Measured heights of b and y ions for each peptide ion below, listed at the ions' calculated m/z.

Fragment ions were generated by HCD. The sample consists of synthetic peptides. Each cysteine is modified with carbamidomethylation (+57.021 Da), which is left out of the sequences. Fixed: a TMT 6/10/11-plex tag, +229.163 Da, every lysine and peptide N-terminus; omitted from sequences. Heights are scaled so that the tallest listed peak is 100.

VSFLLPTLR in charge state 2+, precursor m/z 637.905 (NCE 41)
#1 175.119   64.0 y(1)
#2 288.203   9.0 y(2)
#3 329.239   29.0 b(1)
#4 389.251   2.0 y(3)
#5 416.271   22.0 b(2)
#6 486.303   25.0 y(4)
#7 563.339   60.0 b(3)
#8 599.388   11.0 y(5)
#9 676.423   100.0 b(4)
#10 712.472   9.0 y(6)
#11 789.507   59.0 b(5)
#12 859.540   11.0 y(7)
#13 946.572   45.0 y(8)
#14 987.608   6.0 b(7)

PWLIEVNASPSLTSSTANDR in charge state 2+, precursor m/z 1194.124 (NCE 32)
#1 175.119   54.5 y(1)
#2 513.302   63.6 b(2)
#3 626.386   100.0 b(3)
#4 739.470   72.7 b(4)
#5 851.385   9.1 y(8)
#6 868.513   90.9 b(5)
#7 967.581   54.5 b(6)
#8 1081.624   27.3 b(7)
#9 1148.554   45.5 y(11)
#10 1152.661   27.3 b(8)
#11 1235.586   18.2 y(12)
#12 1239.693   36.4 b(9)
#13 1306.623   18.2 y(13)
#14 1420.666   27.3 y(14)
#15 1519.735   18.2 y(15)
#16 1648.777   18.2 y(16)

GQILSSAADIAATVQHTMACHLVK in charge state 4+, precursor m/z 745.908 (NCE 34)
#1 363.247   8.2 y(4)^2
#2 376.276   38.1 y(1)
#3 415.250   8.2 b(2)
#4 442.572   2.1 y(9)^3
#5 443.263   5.2 y(5)^2
#6 475.344   47.4 y(2)
#7 478.781   3.1 y(6)^2
#8 518.281   3.1 y(11)^3
#9 528.334   41.2 b(3)
#10 544.301   4.1 y(7)^2
#11 551.964   7.2 y(12)^3
#12 575.643   10.3 y(13)^3
#13 588.428   26.8 y(3)
#14 594.825   14.4 y(8)^2
#15 599.322   12.4 y(14)^3
#16 637.016   7.2 y(15)^3
#17 641.418   51.6 b(4)
#18 663.355   41.2 y(9)^2
#19 675.359   4.1 y(16)^3
#20 699.038   7.2 y(17)^3
#21 722.717   2.1 y(18)^3
#22 725.487   10.3 y(4)
#23 727.384   24.7 y(10)^2
#24 728.450   26.8 b(5)
#25 776.918   33.0 y(11)^2
#26 815.482   17.5 b(6)
#27 818.433   6.2 y(21)^3
#28 827.442   52.6 y(12)^2
#29 836.096   3.1 b(22)^3
#30 862.961   74.2 y(13)^2
#31 869.119   3.1 b(23)^3
#32 885.518   11.3 y(5)
#33 886.520   22.7 b(7)
#34 896.991   3.1 b(16)^2
#35 898.479   100.0 y(14)^2
#36 947.515   3.1 b(17)^2
#37 955.021   18.6 y(15)^2
#38 956.555   14.4 y(6)
#39 957.557   15.5 b(8)
#40 1012.535   22.7 y(16)^2
#41 1013.035   27.8 b(18)^2
#42 1048.053   14.4 y(17)^2
#43 1048.554   17.5 b(19)^2
#44 1072.584   92.8 b(9)
#45 1083.572   6.2 y(18)^2
#46 1087.595   7.2 y(7)
#47 1127.088   3.1 y(19)^2
#48 1128.569   9.3 b(20)^2
#49 1170.604   3.1 y(20)^2
#50 1185.668   9.3 b(10)
#51 1188.643   15.5 y(8)
#52 1256.705   5.2 b(11)
#53 1325.702   5.2 y(9)
#54 1327.742   6.2 b(12)

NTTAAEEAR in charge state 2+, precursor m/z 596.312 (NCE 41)
#1 175.119   72.0 y(1)
#2 246.156   100.0 y(2)
#3 344.213   30.0 b(1)
#4 375.199   31.0 y(3)
#5 445.261   12.0 b(2)
#6 546.308   13.0 b(3)
#7 617.346   71.0 b(4)
#8 646.315   12.0 y(6)
#9 688.383   54.0 b(5)
#10 747.363   11.0 y(7)
#11 817.425   69.0 b(6)
#12 848.411   27.0 y(8)
#13 946.468   37.0 b(7)